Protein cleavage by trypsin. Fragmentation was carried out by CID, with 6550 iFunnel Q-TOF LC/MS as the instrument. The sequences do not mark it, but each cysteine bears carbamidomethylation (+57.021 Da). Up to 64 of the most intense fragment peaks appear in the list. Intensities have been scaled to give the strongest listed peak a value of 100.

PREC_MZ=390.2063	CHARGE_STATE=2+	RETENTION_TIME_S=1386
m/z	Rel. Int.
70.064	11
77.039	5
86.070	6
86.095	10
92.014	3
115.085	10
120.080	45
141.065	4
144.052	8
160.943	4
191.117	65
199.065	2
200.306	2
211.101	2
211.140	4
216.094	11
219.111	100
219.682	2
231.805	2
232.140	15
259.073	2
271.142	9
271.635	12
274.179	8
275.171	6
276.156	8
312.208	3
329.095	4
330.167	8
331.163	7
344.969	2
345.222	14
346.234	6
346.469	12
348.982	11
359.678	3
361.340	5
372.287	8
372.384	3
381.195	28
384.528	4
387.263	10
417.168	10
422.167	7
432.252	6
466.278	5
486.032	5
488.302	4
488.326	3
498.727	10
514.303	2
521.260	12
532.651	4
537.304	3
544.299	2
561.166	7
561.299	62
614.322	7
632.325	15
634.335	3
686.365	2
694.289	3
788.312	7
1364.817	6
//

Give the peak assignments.
232.140,y2
345.222,y3
561.299,y5
632.325,y6
219.111,b2
614.322,y6-18
417.168,b4-18
191.117,a2
381.195,parent-18^2
86.095,imm L/I
120.080,imm F

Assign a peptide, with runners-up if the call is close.
FASELGR (confidence 85%)

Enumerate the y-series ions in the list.
y2, y3, y5 and y6.